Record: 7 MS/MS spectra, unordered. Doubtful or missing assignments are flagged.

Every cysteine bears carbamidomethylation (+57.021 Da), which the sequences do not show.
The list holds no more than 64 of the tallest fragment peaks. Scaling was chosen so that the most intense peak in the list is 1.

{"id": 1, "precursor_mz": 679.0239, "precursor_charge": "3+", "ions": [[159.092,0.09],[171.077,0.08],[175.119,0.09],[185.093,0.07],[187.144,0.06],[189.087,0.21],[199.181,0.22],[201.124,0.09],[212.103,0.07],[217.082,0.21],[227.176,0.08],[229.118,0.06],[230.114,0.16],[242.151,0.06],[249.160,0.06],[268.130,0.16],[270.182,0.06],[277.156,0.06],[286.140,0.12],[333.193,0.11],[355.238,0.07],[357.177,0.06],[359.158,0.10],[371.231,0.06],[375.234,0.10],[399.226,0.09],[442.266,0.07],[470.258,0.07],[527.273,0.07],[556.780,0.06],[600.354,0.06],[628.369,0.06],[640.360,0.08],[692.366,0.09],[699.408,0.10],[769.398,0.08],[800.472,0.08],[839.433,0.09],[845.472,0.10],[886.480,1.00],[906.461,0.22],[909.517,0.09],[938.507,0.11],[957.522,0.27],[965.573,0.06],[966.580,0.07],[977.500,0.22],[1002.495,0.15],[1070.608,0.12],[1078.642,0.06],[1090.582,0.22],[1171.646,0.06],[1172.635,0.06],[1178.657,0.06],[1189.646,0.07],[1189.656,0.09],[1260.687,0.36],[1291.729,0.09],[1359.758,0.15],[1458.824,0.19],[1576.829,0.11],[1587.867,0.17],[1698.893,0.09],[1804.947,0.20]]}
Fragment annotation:
| m/z | ion |
|---|---|
| 333.193 | y2 |
| 527.273 | y4 |
| 640.360 | y5 |
| 769.398 | y6 |
| 906.461 | y7 |
| 977.500 | y8 |
| 1090.582 | y9 |
| 1189.646 | y10 |
| 1260.687 | y11 |
| 1359.758 | y12 |
| 1458.824 | y13 |
| 1587.867 | y14 |
| 217.082 | b2 |
| 1171.646 | y10-18 |
| 1698.893 | y15-17 |
| 189.087 | a2 |
| 270.182 | internal VVA |
| 355.238 | internal AVLA |
| 357.177 | internal QEV |
| 359.158 | internal ETQ |
| 399.226 | internal EVVA |
| 159.092 | imm W |
Best match: SETQEVVAVLAHELGHWK with an M+2 precursor
Assignment confidence: 99%
Calculated monoisotopic mass: 2032.0378 Da; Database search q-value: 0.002; Species: Sordaria macrospora

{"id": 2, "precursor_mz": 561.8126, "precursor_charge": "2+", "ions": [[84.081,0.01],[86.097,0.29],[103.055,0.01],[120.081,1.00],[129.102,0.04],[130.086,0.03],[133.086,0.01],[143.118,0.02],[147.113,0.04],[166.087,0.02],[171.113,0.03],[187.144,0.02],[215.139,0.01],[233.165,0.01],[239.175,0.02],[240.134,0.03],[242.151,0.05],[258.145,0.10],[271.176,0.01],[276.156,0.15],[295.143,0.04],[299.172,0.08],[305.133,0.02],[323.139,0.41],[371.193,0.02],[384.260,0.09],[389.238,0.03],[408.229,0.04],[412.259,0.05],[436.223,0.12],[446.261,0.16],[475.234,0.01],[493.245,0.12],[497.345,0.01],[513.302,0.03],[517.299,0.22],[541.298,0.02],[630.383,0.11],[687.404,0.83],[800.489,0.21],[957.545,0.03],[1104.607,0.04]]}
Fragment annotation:
| m/z | ion |
|---|---|
| 147.113 | y1 |
| 276.156 | y2 |
| 389.238 | y3 |
| 446.261 | y4 |
| 517.299 | y5 |
| 630.383 | y6 |
| 687.404 | y7 |
| 800.489 | y8 |
| 323.139 | b2 |
| 436.223 | b3 |
| 493.245 | b4 |
| 129.102 | y1-18 |
| 130.086 | y1-17 |
| 258.145 | y2-18 |
| 475.234 | b4-18 |
| 295.143 | a2 |
| 408.229 | a3 |
| 143.118 | internal LG-28 |
| 171.113 | internal LG |
| 242.151 | internal GLA |
| 299.172 | internal GLAG |
| 371.193 | internal AGIE |
| 84.081 | imm K-17 |
| 86.097 | imm L/I |
| 120.081 | imm F |
Best match: (+27.99)-FFLGLAGIEK
Assignment confidence: 85%
Calculated monoisotopic mass: 1121.6121 Da; Mass error: -1.3 ppm; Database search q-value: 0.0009; Species: Sordaria macrospora

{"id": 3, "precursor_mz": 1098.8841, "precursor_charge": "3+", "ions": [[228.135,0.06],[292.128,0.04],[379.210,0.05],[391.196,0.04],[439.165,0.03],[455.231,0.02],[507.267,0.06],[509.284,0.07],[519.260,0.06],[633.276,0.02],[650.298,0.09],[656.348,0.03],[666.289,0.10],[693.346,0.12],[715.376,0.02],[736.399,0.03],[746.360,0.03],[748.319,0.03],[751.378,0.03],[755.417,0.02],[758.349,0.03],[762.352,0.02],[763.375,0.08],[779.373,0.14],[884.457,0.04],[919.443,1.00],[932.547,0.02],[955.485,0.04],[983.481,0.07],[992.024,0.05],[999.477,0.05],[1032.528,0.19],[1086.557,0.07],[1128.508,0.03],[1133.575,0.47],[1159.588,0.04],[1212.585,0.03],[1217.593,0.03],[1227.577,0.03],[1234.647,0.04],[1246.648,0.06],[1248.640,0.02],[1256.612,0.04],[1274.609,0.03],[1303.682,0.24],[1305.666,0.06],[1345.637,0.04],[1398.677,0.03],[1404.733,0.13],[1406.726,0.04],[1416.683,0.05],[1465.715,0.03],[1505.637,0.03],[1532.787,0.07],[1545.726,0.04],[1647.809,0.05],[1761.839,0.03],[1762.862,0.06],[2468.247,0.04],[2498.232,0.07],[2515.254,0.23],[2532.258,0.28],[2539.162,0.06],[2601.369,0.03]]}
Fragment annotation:
| m/z | ion |
|---|---|
| 379.210 | y3 |
| 507.267 | y4 |
| 693.346 | y5 |
| 919.443 | y7 |
| 1032.528 | y8 |
| 1133.575 | y9 |
| 1246.648 | y10 |
| 1303.682 | y11 |
| 1404.733 | y12 |
| 1647.809 | y14 |
| 2515.254 | y22 |
| 228.135 | b2 |
| 391.196 | b3 |
| 519.260 | b4 |
| 666.289 | b5 |
| 779.373 | b6 |
| 1086.557 | b9 |
| 1217.593 | b10 |
| 1532.787 | b13 |
| 1761.839 | b15 |
| 2498.232 | y22-17 |
| 1305.666 | y23-18^2 |
| 715.376 | b6-64 |
| 762.352 | b6-17 |
| 955.485 | b8-18 |
| 751.378 | a6 |
| 292.128 | internal YQ |
| 439.165 | internal YQM(+15.99) |
| 455.231 | internal M(+15.99)LPP |
Best match: NIYQM(+15.99)LPPLMTTINDQTGITLPEWQFGR with an M+1 precursor
Assignment confidence: 95%
Calculated monoisotopic mass: 3292.6261 Da; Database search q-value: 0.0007; Species: Sordaria macrospora

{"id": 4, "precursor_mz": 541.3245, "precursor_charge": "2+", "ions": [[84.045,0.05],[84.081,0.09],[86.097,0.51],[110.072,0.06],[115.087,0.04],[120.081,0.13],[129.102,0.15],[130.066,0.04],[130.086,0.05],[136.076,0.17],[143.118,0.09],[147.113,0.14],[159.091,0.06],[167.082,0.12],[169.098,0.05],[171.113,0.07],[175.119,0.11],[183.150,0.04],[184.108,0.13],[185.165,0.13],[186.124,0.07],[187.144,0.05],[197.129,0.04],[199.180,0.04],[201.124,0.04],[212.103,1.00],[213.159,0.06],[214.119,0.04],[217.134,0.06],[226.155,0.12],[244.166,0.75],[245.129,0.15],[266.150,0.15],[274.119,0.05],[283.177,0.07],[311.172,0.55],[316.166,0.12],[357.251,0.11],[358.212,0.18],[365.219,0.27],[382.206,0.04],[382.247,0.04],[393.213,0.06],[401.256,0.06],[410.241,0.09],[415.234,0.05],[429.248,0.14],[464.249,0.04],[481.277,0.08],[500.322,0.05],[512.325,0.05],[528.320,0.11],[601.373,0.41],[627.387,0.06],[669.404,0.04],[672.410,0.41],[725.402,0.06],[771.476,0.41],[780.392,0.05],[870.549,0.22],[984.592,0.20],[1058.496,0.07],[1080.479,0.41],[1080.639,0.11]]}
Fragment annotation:
| m/z | ion |
|---|---|
| 147.113 | y1 |
| 244.166 | y2 |
| 357.251 | y3 |
| 601.373 | y5 |
| 672.410 | y6 |
| 771.476 | y7 |
| 870.549 | y8 |
| 984.592 | y9 |
| 212.103 | b2 |
| 311.172 | b3 |
| 410.241 | b4 |
| 481.277 | b5 |
| 725.402 | b7 |
| 129.102 | y1-18 |
| 130.086 | y1-17 |
| 226.155 | y2-18 |
| 393.213 | b4-17 |
| 464.249 | b5-17 |
| 184.108 | a2 |
| 283.177 | a3 |
| 382.247 | a4 |
| 143.118 | internal VA-28 |
| 169.098 | internal AP |
| 171.113 | internal VA |
| 186.124 | internal NV-28 |
| 214.119 | internal NV |
| 217.134 | internal PF-28 |
| 245.129 | internal PF |
| 316.166 | internal APF |
| 358.212 | internal PFL |
| 415.234 | internal VAPF |
| 429.248 | internal APFL |
| 84.081 | imm K-17 |
| 86.097 | imm L/I |
| 120.081 | imm F |
Best match: PNVVAPFLPK
Assignment confidence: 99%
Calculated monoisotopic mass: 1080.6332 Da; Mass error: +1.2 ppm; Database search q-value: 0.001; Species: Sordaria macrospora

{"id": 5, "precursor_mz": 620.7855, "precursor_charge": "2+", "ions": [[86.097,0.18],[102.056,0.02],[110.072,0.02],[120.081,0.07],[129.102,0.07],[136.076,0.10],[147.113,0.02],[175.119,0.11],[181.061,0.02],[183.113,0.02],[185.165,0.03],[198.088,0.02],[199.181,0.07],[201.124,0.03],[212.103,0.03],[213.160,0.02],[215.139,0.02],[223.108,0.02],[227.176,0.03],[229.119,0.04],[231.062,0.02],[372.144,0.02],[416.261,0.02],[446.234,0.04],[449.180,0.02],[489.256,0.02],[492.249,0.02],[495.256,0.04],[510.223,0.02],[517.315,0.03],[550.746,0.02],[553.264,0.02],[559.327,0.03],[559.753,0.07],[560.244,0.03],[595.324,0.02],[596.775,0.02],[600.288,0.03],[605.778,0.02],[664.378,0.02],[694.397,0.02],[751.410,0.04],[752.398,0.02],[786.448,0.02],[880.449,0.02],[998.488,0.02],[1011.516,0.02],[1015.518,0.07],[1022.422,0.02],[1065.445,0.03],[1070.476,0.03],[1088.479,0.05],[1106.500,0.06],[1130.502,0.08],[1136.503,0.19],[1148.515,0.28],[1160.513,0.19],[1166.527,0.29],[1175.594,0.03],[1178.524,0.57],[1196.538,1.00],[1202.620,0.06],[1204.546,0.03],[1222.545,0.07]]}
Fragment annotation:
| m/z | ion |
|---|---|
| 175.119 | y1 |
| 416.261 | y4 |
| 517.315 | y5 |
| 664.378 | y6 |
| 751.410 | y7 |
| 880.449 | y8 |
| 231.062 | b2 |
| 1065.445 | b10 |
| 1106.500 | y10-18 |
| 86.097 | imm L/I |
| 102.056 | imm E |
| 120.081 | imm F |
Best match: DDEESFTGAIR with an M+1 precursor
Assignment confidence: 75%

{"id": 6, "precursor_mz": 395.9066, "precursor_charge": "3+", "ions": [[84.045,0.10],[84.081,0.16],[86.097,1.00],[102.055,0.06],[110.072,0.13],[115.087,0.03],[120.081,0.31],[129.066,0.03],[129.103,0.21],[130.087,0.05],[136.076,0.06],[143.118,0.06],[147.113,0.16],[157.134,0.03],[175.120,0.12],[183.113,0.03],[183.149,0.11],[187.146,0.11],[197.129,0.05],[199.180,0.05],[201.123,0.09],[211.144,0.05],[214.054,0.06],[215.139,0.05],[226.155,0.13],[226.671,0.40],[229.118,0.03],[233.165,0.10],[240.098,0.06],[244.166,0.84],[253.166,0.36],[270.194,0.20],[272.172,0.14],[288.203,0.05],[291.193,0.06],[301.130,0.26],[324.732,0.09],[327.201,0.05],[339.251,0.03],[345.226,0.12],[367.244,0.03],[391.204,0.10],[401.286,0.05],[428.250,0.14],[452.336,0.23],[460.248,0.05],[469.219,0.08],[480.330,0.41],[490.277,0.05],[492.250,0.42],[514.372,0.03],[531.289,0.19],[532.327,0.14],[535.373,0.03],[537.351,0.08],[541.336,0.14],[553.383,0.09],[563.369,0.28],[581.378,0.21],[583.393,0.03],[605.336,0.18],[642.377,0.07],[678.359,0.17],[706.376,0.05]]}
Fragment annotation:
| m/z | ion |
|---|---|
| 147.113 | y1 |
| 244.166 | y2 |
| 391.204 | y3 |
| 492.250 | y4 |
| 605.336 | y5 |
| 706.376 | y6 |
| 270.194 | b2 |
| 367.244 | b3 |
| 480.330 | b4 |
| 581.378 | b5 |
| 291.193 | b5^2 |
| 129.103 | y1-18 |
| 130.087 | y1-17 |
| 226.155 | y2-18 |
| 327.201 | y3-64 |
| 428.250 | y4-64 |
| 541.336 | y5-64 |
| 253.166 | b2-17 |
| 175.120 | b3-18^2 |
| 563.369 | b5-18 |
| 339.251 | a3 |
| 452.336 | a4 |
| 553.383 | a5 |
| 183.149 | internal PL-28 |
| 187.146 | internal LT-28 |
| 197.129 | internal LT-18 |
| 211.144 | internal PL |
| 215.139 | internal LT |
| 84.081 | imm K-17 |
| 86.097 | imm L/I |
Best match: LRPLTLTM(+15.99)PK
Assignment confidence: 99%
Calculated monoisotopic mass: 1184.6951 Da; Mass error: +2.4 ppm; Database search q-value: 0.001; Species: Sordaria macrospora

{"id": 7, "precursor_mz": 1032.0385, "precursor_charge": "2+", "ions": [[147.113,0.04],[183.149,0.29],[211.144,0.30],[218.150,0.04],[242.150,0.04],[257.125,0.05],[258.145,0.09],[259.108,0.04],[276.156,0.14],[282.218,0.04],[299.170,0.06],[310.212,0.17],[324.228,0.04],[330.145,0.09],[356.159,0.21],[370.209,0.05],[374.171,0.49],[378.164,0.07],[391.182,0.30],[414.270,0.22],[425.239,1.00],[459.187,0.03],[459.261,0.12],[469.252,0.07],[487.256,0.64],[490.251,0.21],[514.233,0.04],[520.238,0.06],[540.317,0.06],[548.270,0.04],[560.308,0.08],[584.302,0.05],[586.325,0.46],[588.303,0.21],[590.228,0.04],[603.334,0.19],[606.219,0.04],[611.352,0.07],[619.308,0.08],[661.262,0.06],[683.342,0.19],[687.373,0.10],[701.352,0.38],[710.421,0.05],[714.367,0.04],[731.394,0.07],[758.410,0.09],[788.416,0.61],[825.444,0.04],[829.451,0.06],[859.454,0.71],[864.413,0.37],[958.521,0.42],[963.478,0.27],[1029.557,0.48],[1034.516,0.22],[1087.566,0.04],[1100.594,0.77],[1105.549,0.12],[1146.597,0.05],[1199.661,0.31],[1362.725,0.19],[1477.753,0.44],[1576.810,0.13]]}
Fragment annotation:
| m/z | ion |
|---|---|
| 147.113 | y1 |
| 276.156 | y2 |
| 391.182 | y3 |
| 490.251 | y4 |
| 603.334 | y5 |
| 731.394 | y6 |
| 788.416 | y7 |
| 859.454 | y8 |
| 958.521 | y9 |
| 1029.557 | y10 |
| 1100.594 | y11 |
| 1199.661 | y12 |
| 1362.725 | y13 |
| 1477.753 | y14 |
| 1576.810 | y15 |
| 374.171 | b3 |
| 487.256 | b4 |
| 586.325 | b5 |
| 701.352 | b6 |
| 864.413 | b7 |
| 963.478 | b8 |
| 1034.516 | b9 |
| 1105.549 | b10 |
| 258.145 | y2-18 |
| 714.367 | y6-17 |
| 259.108 | b2-18 |
| 356.159 | b3-18 |
| 683.342 | b6-18 |
| 459.261 | a4 |
| 183.149 | internal PI-28 |
| 211.144 | internal PI |
| 242.150 | internal QL |
| 257.125 | internal AGQ |
| 299.170 | internal GQL |
| 310.212 | internal PIV |
| 370.209 | internal AGQL |
| 378.164 | internal VDY |
| 425.239 | internal PIVD |
| 588.303 | internal PIVDY |
| 687.373 | internal PIVDYV |
Best match: (+27.99)-FTPIVDYVAAVAGQLVDEK
Assignment confidence: 90%
Calculated monoisotopic mass: 2062.0623 Da; Mass error: +0.1 ppm; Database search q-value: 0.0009; Species: Sordaria macrospora

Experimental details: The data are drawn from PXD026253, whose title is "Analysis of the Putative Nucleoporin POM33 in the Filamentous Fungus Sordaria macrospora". The biological material was derived from Sordaria macrospora. Enzyme: trypsin. Data were collected on Q Exactive HF. The peak lists were processed by MaxQuant, which moves fragments of known charge to their 1+ m/z.